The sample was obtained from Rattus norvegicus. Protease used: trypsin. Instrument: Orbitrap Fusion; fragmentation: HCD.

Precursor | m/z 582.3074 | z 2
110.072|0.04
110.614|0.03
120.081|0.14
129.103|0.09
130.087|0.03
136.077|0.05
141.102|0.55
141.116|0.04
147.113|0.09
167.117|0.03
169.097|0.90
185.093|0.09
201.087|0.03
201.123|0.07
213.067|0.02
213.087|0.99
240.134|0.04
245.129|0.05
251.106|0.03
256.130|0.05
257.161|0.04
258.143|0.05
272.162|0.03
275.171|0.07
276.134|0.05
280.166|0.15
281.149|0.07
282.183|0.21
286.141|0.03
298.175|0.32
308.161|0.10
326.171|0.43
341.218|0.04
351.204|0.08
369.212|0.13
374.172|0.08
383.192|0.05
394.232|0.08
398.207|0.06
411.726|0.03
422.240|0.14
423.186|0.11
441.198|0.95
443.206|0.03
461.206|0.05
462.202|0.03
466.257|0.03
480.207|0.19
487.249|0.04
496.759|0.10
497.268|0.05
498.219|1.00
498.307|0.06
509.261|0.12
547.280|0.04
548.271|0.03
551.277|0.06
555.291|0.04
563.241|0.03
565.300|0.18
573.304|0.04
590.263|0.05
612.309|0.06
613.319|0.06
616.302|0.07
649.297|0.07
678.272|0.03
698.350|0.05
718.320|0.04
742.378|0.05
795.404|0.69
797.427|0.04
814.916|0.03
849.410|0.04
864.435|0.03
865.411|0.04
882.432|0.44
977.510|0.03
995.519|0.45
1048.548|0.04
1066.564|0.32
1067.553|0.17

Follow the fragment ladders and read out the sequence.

The neutral mass is 1162.600 Da for the 2+ precursor at m/z 582.3074.

y ladder (C-terminus first), start = water + proton (19.018):
y1 147.113: +128.095 = K
y2 275.171: +128.058 = Q
y3 422.240: +147.069 = F
y4 551.277: +129.037 = E
y5 698.350: +147.073 = F
y6 795.404: +97.054 = P
y7 882.432: +87.028 = S
y8 995.519: +113.087 = L/I
y9 1066.564: +71.045 = A
The whole peptide (MH+) lies 97.04 above the last y ion, matching P

Stepping through the b ions from the N-terminus, beginning from a proton (1.007):
b2 169.097: +168.090 = a gap (could be A + P, in either order)
b3 282.183: +113.086 = L/I
b4 369.212: +87.029 = S
b(n) 742.378: +373.166 = an unread stretch
From the last b ion up to MH+ less water: 403.22 = an unread stretch

We match the spectrum to PALSPFEFQK, calculated mass 1162.602 Da. The ladders do not distinguish L from I.

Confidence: near certain, 99%
Peak identities: 120.081 = F immonium; 129.103 = y1-H2O; 130.087 = y1-NH3; 141.102 = a2; 147.113 = y1; 169.097 = b2; 185.093 = internal SP; 201.123 = internal LS; 245.129 = internal PF; 257.161 = y2-H2O; 258.143 = y2-NH3; 272.162 = internal ALS; 275.171 = y2; 276.134 = internal FQ; 280.166 = internal LSP-H2O; 282.183 = b3; 298.175 = internal LSP; 341.218 = a4; 351.204 = b4-H2O; 369.212 = b4; 374.172 = internal PFE; 398.207 = y6^2; 422.240 = y3; 461.206 = internal SPFE; 551.277 = y4; 573.304 = parent-H2O^2; 649.297 = internal PFEFQ; 698.350 = y5; 742.378 = b7; 795.404 = y6; 864.435 = y7-H2O; 865.411 = y7-NH3; 882.432 = y7; 977.510 = y8-H2O; 995.519 = y8; 1048.548 = y9-H2O; 1066.564 = y9